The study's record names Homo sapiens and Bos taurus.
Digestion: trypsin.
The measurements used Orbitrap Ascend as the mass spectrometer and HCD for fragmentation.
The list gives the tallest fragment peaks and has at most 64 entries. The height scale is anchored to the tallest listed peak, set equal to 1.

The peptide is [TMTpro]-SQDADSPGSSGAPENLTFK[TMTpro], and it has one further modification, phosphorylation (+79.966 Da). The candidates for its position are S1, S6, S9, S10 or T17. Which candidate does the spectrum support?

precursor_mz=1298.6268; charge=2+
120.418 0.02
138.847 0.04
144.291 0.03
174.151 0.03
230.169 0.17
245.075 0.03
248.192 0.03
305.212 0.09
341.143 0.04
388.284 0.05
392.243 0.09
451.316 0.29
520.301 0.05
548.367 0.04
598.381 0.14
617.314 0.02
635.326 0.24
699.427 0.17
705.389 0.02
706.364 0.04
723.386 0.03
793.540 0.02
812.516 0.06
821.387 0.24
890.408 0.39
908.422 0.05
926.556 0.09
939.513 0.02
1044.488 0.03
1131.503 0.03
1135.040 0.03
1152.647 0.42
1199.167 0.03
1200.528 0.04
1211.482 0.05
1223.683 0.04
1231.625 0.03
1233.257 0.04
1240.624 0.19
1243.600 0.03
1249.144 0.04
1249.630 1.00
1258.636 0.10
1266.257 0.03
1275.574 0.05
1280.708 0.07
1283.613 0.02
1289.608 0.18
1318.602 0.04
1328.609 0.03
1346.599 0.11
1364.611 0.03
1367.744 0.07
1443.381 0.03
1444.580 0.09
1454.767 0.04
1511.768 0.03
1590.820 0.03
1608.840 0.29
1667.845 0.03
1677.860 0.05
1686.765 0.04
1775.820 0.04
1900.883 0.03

A modification at S6 accounts for y11 at 1454.767 and y13 at 1608.840, whereas one at S9 does not. S6 fits y10 at 1367.744, y11 at 1454.767 and y13 at 1608.840; the alternative, S10, fails to. Ion(s) b1 at 392.243, b3 at 635.326 and b5 at 821.387: match for S6, no match for S1. It is on S6, making the peptide [TMTpro]-SQDADS[Phospho]PGSSGAPENLTFK[TMTpro].

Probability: 0.90
Annotated peaks: y1 +K[TMTpro] = 451.316 | y2 +F = 598.381 | y3 +T = 699.427 | y4 +L = 812.516 | y5 +N = 926.556 | y7 +PE = 1152.647 | y8 +A = 1223.683 | y9 +G = 1280.708 | y10 +S = 1367.744 | y11 +S = 1454.767 | y13 +PG = 1608.840 | y14 +S[Phospho] = 1775.820 | b1 +[TMTpro]-S = 392.243 | b2 +Q = 520.301 | b3 +D = 635.326 | b4 +A = 706.364 | b5 +D = 821.387 | b12 = 1444.580 | y13-18 = 1590.820 | y14-98 = 1677.860 | b3-18 = 617.314 | b6-98 = 890.408 | b8-98 = 1044.488 | b9-98 = 1131.503 | b9-18 = 1211.482 | b11-98 = 1275.574 | b12-98 = 1346.599 | b17-98 = 1900.883 | p-98^2 = 1249.630 | p-18^2 = 1289.608 | PEN internal = 341.143 | intact tag = 305.212